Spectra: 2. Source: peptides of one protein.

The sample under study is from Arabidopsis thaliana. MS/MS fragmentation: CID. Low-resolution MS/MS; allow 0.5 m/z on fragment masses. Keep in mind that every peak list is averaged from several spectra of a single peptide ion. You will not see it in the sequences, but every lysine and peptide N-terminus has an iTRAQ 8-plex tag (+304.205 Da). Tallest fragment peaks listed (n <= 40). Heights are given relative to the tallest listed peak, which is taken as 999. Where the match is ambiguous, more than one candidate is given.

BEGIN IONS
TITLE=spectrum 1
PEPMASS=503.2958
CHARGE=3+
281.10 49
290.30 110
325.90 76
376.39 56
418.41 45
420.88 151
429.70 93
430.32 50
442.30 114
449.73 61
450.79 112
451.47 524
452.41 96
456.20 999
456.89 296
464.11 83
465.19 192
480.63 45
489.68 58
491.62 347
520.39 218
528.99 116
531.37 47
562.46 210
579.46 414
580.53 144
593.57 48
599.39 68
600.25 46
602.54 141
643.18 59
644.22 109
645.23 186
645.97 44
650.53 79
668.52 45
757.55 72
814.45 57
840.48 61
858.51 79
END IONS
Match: FFSATAQK
Estimated confidence: almost certain
Assignments: 290.30: y2^2; 325.90: y3^2; 376.39: y4^2; 420.88: b5-H2O^2; 429.70: b5^2; 451.47: y1; 456.20: b6-H2O^2; 465.19: b6^2; 528.99: y7^2; 562.46: y2-NH3; 579.46: y2; 580.53: y2 13C; 599.39: b2; 650.53: y3; 668.52: b3-H2O; 757.55: b4; 858.51: b5

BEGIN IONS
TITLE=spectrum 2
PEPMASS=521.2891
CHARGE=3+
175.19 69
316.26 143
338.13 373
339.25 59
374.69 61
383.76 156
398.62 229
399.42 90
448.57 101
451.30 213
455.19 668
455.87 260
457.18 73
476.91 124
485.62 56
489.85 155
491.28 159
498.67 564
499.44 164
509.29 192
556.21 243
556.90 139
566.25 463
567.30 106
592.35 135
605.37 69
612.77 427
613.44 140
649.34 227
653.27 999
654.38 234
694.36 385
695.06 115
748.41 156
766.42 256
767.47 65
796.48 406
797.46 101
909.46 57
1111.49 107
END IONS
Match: SVTGFLSDLYR
Estimated confidence: almost certain
Assignments: 175.19: y1; 338.13: y2; 374.69: y6-H2O^2; 383.76: y6^2; 398.62: b5^2; 451.30: y3; 455.19: b6^2; 457.18: y7^2; 476.91: y8-H2O^2; 485.62: y8^2; 489.85: b7-H2O^2; 491.28: b2; 498.67: b7^2; 556.21: b8^2; 566.25: y4; 567.30: y4 13C; 592.35: b3; 612.77: b9^2; 649.34: b4; 653.27: y5; 654.38: y5 13C; 694.36: b10^2; 748.41: y6-H2O; 766.42: y6; 767.47: y6 13C; 796.48: b5; 797.46: b5 13C; 909.46: b6; 1111.49: b8

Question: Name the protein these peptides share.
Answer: DEAD-box ATP-dependent RNA helicase 3, chloroplastic (RH3, Q8L7S8).

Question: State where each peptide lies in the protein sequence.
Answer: FFSATAQK (506-513), SVTGFLSDLYR (569-579).

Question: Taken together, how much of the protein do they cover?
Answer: Sequence coverage is 3% (19 of 748 residues).